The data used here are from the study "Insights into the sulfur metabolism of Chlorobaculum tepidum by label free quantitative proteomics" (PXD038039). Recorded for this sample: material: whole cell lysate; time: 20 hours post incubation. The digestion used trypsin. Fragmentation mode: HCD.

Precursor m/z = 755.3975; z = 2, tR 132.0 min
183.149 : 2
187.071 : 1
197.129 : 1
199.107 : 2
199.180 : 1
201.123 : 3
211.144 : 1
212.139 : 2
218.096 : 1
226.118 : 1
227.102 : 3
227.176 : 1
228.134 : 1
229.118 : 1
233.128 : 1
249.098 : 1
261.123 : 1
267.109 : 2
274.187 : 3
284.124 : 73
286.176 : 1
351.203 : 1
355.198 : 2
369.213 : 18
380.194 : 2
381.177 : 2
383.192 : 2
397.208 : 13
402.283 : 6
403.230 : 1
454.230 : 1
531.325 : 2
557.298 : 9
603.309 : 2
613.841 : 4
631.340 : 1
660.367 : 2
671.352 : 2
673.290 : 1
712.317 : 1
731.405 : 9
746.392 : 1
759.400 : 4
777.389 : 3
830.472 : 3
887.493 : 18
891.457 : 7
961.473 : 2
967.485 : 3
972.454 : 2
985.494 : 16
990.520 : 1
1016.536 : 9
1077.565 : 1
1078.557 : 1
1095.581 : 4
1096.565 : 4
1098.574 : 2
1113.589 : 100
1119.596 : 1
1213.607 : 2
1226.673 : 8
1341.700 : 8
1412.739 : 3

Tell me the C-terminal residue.
Lysine (K)

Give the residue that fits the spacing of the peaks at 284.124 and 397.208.
Between the peaks lies a gap of 113.084, matching leucine or isoleucine (L/I), for which the residue mass is 113.084.

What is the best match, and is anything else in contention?
PADLPEGVAEEVRK
How sure: secure

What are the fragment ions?
y3+ 402.283, y4+ 531.325, y5+ 660.367, y6+ 731.405, y7+ 830.472, y8+ 887.493, y9+ 1016.536, y10+ 1113.589, y10++ 557.298, y11+ 1226.673, y11++ 613.841, y12+ 1341.700, y12++ 671.352, y13+ 1412.739, b3+ 284.124, b4+ 397.208, y10-H2O+ 1095.581, y10-NH3+ 1096.565, a4+ 369.213, p-H2O++ 746.392, int(LP-CO) 183.149, int(AD) 187.071, int(PE-CO) 199.107, int(DL-CO) 201.123, int(LP) 211.144, int(PE) 227.102, int(GVA) 228.134, int(DL) 229.118, int(PEGV) 383.192, int(PEGVA) 454.230

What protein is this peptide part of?
D-alanine--D-alanine ligase (ddl, Q8KCR8), residues 274 to 287.